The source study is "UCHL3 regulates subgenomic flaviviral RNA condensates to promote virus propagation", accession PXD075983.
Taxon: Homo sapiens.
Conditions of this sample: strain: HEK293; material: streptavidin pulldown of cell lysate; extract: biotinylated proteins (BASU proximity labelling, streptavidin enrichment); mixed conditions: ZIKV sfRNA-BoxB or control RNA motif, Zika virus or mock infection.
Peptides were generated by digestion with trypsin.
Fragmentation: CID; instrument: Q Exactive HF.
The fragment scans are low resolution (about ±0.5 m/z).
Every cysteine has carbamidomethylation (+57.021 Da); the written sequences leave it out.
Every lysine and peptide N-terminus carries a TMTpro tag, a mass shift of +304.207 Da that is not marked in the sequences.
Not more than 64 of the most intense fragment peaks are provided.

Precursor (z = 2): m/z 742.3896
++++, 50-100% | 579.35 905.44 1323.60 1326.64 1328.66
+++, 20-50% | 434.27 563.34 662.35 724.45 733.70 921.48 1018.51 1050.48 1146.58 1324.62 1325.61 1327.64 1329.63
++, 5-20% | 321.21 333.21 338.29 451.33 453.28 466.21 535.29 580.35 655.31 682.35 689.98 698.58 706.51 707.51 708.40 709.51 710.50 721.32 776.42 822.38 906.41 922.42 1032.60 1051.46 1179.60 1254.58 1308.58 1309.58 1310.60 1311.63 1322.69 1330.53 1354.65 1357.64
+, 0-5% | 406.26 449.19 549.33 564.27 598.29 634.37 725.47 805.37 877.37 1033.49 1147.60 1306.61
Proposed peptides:
* EEVNELQYR (confidence 0.99)
Mods: only the fixed ones; Elemental formula: C58[13C]7H103N15[15N]2O22; Calculated monoisotopic mass: 1482.7639 Da; Intensity explained: 44%; Backbone bonds with an ion: 8 of 8; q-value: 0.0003; Source protein: Protein Spindly (SPDL1, Q96EA4); Location: 182-190; Taxon: Homo sapiens; Observed mass: 1482.765 Da; Residues the ladder does not order: none
Fragment annotation:
y2-NH3 321.21
y2 338.29
a1 406.26
b1 434.27
y3-NH3 449.19
y3 466.21
a2 535.29
b2 563.34
b2+i 564.27
y4 579.35
y4+i 580.35
a3 634.37
b3 662.35
p-H2O^2 733.70
b4 776.42
y6-NH3 805.37
y6 822.38
b5 905.44
b5+i 906.41
y7 921.48
y7+i 922.42
b6 1018.51
y8-H2O 1032.60
y8 1050.48
y8+i 1051.46
b7 1146.58
b7+i 1147.60
b8 1309.58
b8+i 1310.60